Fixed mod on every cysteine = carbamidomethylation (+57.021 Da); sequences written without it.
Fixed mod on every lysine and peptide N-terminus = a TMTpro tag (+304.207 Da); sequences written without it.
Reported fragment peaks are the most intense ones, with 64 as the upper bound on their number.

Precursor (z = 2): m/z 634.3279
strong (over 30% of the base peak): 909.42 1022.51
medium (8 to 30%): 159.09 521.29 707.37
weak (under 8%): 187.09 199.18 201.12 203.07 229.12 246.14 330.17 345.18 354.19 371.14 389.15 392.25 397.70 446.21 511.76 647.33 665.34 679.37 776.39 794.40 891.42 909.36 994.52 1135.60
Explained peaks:
- 159.09: immonium W
- 203.07: int. SD
- 229.12: y2-NH3
- 246.14: y2
- 371.14: int. WSD-H2O
- 389.15: int. WSD
- 392.25: b1
- 521.29: b2
- 679.37: a3
- 707.37: b3
- 776.39: b4-H2O
- 794.40: b4
- 891.42: b5-H2O
- 909.42: b5
- 994.52: a6
- 1022.51: b6
- 1135.60: b7
Assignment: SEWSDLLN, probability 0.99
Modifications: only the fixed ones
Monoisotopic mass: 1266.6417 Da
Error: -0.3 ppm
Matched intensity: 89%
Backbone bonds with an ion: 7 of 7
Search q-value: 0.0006
Protein match: ATP-dependent 6-phosphofructokinase, muscle type (Pfkm, P47857)
Residues: 130-137
Organism: Mus musculus
Neutral mass: 1266.641 Da
Termini: one end was not made by the enzyme
Residues whose order the peaks leave open: none

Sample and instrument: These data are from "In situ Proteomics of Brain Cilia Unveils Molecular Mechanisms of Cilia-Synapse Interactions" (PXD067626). Sample from Mus musculus. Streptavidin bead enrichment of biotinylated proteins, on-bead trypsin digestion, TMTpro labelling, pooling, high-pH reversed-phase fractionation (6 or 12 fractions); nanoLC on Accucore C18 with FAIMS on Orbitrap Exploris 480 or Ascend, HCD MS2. Conditions of this sample: extract: streptavidin-enriched biotinylated proteins; fraction: fraction 4. Peptides were generated by digestion with trypsin. MS/MS fragmentation: HCD.